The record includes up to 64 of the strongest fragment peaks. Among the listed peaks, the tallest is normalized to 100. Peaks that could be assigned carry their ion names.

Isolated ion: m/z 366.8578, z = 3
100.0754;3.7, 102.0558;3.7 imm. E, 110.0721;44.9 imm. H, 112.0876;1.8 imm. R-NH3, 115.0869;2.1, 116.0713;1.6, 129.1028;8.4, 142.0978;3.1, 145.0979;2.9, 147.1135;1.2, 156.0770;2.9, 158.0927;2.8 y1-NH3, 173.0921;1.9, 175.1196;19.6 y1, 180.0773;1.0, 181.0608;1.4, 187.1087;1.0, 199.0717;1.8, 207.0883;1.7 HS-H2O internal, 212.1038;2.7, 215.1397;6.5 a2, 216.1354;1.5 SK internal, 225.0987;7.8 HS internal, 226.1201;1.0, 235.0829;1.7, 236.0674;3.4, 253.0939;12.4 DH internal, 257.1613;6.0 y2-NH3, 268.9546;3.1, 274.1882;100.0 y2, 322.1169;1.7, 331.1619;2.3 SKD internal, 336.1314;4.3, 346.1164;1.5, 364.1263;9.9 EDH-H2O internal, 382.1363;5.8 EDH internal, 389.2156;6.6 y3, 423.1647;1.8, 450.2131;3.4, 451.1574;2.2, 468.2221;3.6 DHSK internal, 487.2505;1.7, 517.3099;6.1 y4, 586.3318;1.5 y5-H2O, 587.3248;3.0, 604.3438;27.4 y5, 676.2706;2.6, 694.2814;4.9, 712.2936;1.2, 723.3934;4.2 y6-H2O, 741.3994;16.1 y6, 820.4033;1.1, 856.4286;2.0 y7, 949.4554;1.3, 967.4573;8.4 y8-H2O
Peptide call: LEDHSKDVR
ID confidence: 0.99
Alternatives: none found
Mods: none
Intensity explained: 80%
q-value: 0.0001
Source protein: Pyruvate, phosphate dikinase (HMPREF9195_01616, A0AA87NSD1)
Location: 292-300
Measured neutral mass: 1097.552 Da
Order not shown by the fragments: L1-E2

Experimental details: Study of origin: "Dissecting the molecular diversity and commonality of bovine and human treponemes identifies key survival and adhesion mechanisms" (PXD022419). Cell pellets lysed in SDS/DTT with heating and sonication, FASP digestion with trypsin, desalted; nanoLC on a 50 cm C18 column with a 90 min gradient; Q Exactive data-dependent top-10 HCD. Experimental condition: organism: Treponema sp. T19; material: cell pellet. The proteins underwent trypsin digestion. Instrument | Q Exactive.